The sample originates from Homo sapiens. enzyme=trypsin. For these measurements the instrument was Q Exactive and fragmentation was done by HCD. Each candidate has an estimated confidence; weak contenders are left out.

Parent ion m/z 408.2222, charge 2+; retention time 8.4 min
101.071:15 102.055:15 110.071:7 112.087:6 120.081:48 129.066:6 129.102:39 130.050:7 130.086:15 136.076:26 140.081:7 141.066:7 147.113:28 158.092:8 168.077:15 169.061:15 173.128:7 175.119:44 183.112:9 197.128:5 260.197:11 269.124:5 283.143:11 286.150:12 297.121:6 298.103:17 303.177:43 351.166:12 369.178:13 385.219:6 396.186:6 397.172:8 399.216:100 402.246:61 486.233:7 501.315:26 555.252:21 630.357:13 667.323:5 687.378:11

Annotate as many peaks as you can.
175.119 = y1; 303.177 = y2; 402.246 = y3; 501.315 = y4; 630.357 = y5; 687.378 = y6; 286.150 = y2-17; 385.219 = y3-17; 168.077 = b2-18; 169.061 = b2-17; 297.121 = b3-18; 298.103 = b3-17; 396.186 = b4-18; 397.172 = b4-17; 101.071 = a1; 158.092 = a2; 399.216 = prec-18^2; 102.055 = imm(E); 112.087 = imm(R-17)

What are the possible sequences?
QGEVVQR [99%]

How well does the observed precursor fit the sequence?
The calculated m/z equals 408.2221; accordingly, the error equals +0.2 ppm.